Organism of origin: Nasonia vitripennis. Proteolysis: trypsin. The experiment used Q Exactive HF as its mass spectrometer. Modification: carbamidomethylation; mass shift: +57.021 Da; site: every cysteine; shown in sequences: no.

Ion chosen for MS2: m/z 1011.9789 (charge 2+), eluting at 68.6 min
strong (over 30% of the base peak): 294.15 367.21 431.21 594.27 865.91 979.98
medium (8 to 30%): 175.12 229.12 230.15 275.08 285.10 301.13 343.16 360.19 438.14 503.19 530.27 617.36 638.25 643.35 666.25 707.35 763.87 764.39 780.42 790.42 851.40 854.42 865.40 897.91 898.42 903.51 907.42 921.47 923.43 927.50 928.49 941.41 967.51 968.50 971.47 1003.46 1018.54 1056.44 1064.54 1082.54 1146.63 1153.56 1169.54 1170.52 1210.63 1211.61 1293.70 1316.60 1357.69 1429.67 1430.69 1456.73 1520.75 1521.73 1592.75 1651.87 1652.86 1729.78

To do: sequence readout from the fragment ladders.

Neutral precursor mass: 2021.943 Da, from m/z 1011.9789 at charge 2+.

y series, read from the C-terminus, beginning at water plus a proton (19.018):
y2 294.15: +275.13 = possibly F + Q, or K + M(+15.99)
y3 431.21: +137.06 = H
y4 594.27: +163.06 = Y
y5 707.35: +113.08 = L/I
y6 854.42: +147.07 = F
y7 967.51: +113.09 = L/I
y8 1082.54: +115.03 = D
y9 1210.63: +128.09 = K
y10 1357.69: +147.06 = F
y11 1520.75: +163.06 = Y
Subtract the last y ion from the whole peptide (MH+): 502.20 = residues not identified by this step

Beginning at a proton (1.007), read the b ions from the N-terminus:
b2 229.12: +228.11 = possibly D + L/I, or E + V, or M + P
b3 343.16: +114.04 = N
b4 503.19: +160.03 = C(+57.02)
b5 666.25: +163.06 = Y
b7 941.41: +275.16 = possibly F + K
b8 1056.44: +115.03 = D
b9 1169.54: +113.10 = L/I
b10 1316.60: +147.06 = F
b11 1429.67: +113.07 = L/I
b12 1592.75: +163.08 = Y
Going from the last b ion to the whole peptide (MH+ minus water): 412.19 = residues not identified by this step

That gives (228.11 Da)NCYFKDLFLYH(275.13 Da); these steps do not settle the rest. L stands for leucine or isoleucine, which have the same mass.

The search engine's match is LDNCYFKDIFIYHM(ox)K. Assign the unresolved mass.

LD weighs 228.111, for the gap of 228.11.
M(ox)K weighs 275.130, for the gap of 275.13.
The whole peptide comes to 2021.938 Da, against 2021.943 measured.

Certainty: secure, 99%
Ions assigned: 294.15 [y2] | 431.21 [y3] | 594.27 [y4] | 707.35 [y5] | 854.42 [y6] | 967.51 [y7] | 1082.54 [y8] | 1210.63 [y9] | 1357.69 [y10] | 1520.75 [y11] | 897.91 [y13^2] | 229.12 [b2] | 343.16 [b3] | 503.19 [b4] | 666.25 [b5] | 941.41 [b7] | 1056.44 [b8] | 1169.54 [b9] | 1316.60 [b10] | 1429.67 [b11] | 1592.75 [b12] | 1729.78 [b13] | 865.40 [b13^2] | 230.15 [y2-CH4SO] | 367.21 [y3-CH4SO] | 643.35 [y5-CH4SO] | 790.42 [y6-CH4SO] | 1064.54 [y8-H2O] | 1293.70 [y10-CH4SO] | 865.91 [y13-CH4SO^2] | 923.43 [b7-H2O] | 638.25 [a5] | 979.98 [prec-CH4SO^2] | 1003.46 [prec-NH3^2] | 275.08 [NC internal] | 285.10 [HM(ox) internal] | 301.13 [YH internal] | 438.14 [NCY internal] | 898.42 [y13^2+i]